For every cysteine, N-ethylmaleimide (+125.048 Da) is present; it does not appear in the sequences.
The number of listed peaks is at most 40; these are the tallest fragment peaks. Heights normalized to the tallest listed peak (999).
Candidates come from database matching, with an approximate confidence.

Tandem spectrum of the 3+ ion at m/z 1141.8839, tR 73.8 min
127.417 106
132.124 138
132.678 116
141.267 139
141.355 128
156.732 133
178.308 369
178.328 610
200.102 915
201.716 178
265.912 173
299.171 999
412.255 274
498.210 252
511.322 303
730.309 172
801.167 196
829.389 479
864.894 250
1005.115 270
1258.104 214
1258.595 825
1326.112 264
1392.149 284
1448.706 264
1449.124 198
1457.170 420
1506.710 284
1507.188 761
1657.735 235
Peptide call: AQVIVM[+15.9949]NHPGQIGNGYAPVLDCHTAHIACK (confidence 0.60)
Fragment assignments:
ion	m/z
b3	299.171
b2	200.102
y13^2	829.389
y25^2	1457.170
b5	511.322
y26^2	1506.710
b4	412.255
int(VM[+15.9949]NH)	498.210
y22^2	1258.104

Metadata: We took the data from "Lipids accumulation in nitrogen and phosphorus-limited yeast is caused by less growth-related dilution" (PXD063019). Organisms in this study: Yarrowia lipolytica and Rhodotorula toruloides. The sample: strain: IFO0880; material: cells; method: label-free data-dependent acquisition, Orbitrap Fusion Lumos. Protein digestion was performed with trypsin. Fragmentation used: HCD.